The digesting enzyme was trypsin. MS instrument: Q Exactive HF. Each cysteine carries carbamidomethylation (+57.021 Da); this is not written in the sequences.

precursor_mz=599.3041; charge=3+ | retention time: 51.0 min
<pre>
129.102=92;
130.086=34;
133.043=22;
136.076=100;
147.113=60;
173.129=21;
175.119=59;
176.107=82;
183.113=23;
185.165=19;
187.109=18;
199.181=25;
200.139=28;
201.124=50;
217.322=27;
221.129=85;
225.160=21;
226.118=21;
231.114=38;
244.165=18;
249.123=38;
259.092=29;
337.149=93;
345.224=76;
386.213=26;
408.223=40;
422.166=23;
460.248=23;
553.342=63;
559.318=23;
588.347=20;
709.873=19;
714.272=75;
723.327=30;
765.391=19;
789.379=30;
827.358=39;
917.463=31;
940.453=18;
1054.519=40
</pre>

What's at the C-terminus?
Arginine, i.e. R.

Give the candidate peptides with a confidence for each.
FTEGPPLHKDDVN[Deamidated]GIR, probability 99%

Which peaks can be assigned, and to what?
175.119 -> y1, 221.129 -> a2, 231.114 -> b2-H2O, 249.123 -> b2, 345.224 -> y3, 460.248 -> y4, 559.318 -> y5, 709.873 -> y13++, 765.391 -> y14-H2O++, 789.379 -> y7, 917.463 -> y8, 1054.519 -> y9

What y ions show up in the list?
y1, y3, y4, y5, y7, y8, y9 and y13.